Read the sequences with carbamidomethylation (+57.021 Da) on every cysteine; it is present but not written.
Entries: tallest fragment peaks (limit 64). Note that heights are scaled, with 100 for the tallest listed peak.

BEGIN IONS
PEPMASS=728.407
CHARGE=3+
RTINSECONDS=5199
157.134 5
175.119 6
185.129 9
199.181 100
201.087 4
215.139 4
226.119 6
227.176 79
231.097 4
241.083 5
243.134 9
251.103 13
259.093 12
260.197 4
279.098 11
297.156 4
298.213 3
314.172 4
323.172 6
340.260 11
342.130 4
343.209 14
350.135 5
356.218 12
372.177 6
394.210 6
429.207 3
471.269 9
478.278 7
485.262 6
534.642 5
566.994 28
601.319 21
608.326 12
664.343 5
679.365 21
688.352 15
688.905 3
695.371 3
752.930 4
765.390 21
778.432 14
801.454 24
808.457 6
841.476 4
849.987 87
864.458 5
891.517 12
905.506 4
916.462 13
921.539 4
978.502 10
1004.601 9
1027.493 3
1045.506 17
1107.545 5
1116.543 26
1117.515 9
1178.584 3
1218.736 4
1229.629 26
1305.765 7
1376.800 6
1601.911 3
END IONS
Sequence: LLEEPPQASTLLLVAHQPAR 90%
Matched intensity: 63% | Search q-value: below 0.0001 | Taxon: Paracoccus denitrificans | Neutral mass: 2182.199 Da | Stretches of unproven order: T10-L11, V14-A15, P18-A19
Annotated peaks: 175.119 [y1], 199.181 [a2], 215.139 [internal TL], 226.119 [internal PQ], 227.176 [b2], 231.097 [internal EE-CO], 241.083 [internal EE-H2O], 243.134 [internal LE], 259.093 [internal EE], 297.156 [internal PQA], 323.172 [internal PPQ], 340.260 [internal LLL], 343.209 [y3], 356.218 [b3], 372.177 [internal LEE], 394.210 [internal PPQA], 471.269 [y4], 485.262 [b4], 608.326 [y5], 679.365 [b6], 688.905 [y13^2], 752.930 [y14^2], 778.432 [y7], 801.454 [y15^2], 841.476 [y16-NH3^2], 849.987 [y16^2], 891.517 [y8], 905.506 [y17-H2O^2], 1004.601 [y9], 1218.736 [y11], 1305.765 [y12], 1376.800 [y13], 1601.911 [y15]
Probable co-eluting peptide: DYAENVTADFGVR/2 at m/z 728.84, with 279.098 [b2], 350.135 [b3], 478.278 [y4], 664.343 [y6], 765.390 [y7], 864.458 [y8], 978.502 [y9], 1107.545 [y10], 1178.584 [y11]

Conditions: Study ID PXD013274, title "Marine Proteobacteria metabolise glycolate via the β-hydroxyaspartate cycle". The sample was sourced from Paracoccus denitrificans PD1222. Sample details: strain: PD1222; material: cells; time: mid-exponential phase; extract: SDS lysate, tryptic peptides (SP3). Proteolysis: trypsin. The data come from Q Exactive.